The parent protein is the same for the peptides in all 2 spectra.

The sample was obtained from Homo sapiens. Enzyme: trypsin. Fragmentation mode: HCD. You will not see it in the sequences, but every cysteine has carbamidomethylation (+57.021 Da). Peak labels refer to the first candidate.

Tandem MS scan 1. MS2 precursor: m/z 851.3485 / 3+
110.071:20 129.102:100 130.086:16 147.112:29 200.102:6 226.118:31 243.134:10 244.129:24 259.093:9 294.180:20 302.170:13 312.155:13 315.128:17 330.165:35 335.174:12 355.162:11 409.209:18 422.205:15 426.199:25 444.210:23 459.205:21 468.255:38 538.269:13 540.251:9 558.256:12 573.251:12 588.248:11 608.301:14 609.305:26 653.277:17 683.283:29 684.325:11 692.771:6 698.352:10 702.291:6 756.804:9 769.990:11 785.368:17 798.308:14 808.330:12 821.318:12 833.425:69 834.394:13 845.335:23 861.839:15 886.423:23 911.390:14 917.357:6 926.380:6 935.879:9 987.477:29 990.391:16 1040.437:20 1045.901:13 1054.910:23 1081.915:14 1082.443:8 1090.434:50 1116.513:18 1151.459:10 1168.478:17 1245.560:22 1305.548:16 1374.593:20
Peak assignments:
y1 147.112
y3 335.174
y4 422.205
y6 683.283
y7 798.308
y8 911.390
y9 1040.437
y10 1168.478
y11 1305.548
y11²⁺ 653.277
y14²⁺ 861.839
y17²⁺ 1054.910
y18²⁺ 1090.434
y19³⁺ 769.990
y20³⁺ 808.330
b4 444.210
b5 573.251
b6 702.291
b8 990.391
b11²⁺ 692.771
b12²⁺ 756.804
b13²⁺ 821.318
y1-H2O 129.102
y1-NH3 130.086
y10-NH3 1151.459
y15-NH3²⁺ 917.357
y17-H2O²⁺ 1045.901
y18-NH3²⁺ 1081.915
b3-H2O 355.162
b4-H2O 426.199
b15-H2O²⁺ 926.380
precursor-H2O³⁺ 845.335
int EL 243.134
int DK 244.129
int EE 259.093
imm. H 110.071
Best match: [Acetyl]-SDKAEEQCQEHQELDCTSGMK
P(correct): 99%

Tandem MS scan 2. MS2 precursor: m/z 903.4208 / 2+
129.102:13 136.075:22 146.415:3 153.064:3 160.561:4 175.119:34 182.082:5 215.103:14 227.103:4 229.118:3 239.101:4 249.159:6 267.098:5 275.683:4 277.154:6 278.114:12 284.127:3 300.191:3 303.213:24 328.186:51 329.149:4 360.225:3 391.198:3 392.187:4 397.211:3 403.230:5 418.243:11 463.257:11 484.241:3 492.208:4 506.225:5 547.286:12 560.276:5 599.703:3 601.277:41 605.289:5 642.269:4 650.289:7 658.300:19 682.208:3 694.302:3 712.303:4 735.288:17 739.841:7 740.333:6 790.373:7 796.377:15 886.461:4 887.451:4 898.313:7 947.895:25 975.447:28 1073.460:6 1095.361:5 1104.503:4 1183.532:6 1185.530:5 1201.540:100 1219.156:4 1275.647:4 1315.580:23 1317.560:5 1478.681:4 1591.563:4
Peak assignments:
y2 303.213
y3 418.243
y4 547.286
y6 790.373
y8 975.447
y9 1104.503
y10 1201.540
y10²⁺ 601.277
y11 1315.580
y11²⁺ 658.300
y12²⁺ 739.841
y13²⁺ 796.377
b2 215.103
b3 328.186
b5 605.289
y1-H2O 129.102
y10-H2O 1183.532
a3 300.191
int PE 227.103
int DL 229.118
int LY-CO 249.159
int LY 277.154
int YN 278.114
int PEG 284.127
int LYN 391.198
int DLYN 506.225
imm. Y 136.075
Best match: VDLYNPEGQQDQ[Deamidated]DRK
P(correct): 98%

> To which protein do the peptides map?
A-kinase anchor protein 4 (AKAP4, Q5JQC9).

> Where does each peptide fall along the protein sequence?
VDLYNPEGQQDQDRK (26-40), SDKAEEQCQEHQELDCTSGMK (670-690).

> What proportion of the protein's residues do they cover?
4% of the protein: 36 of 854 residues.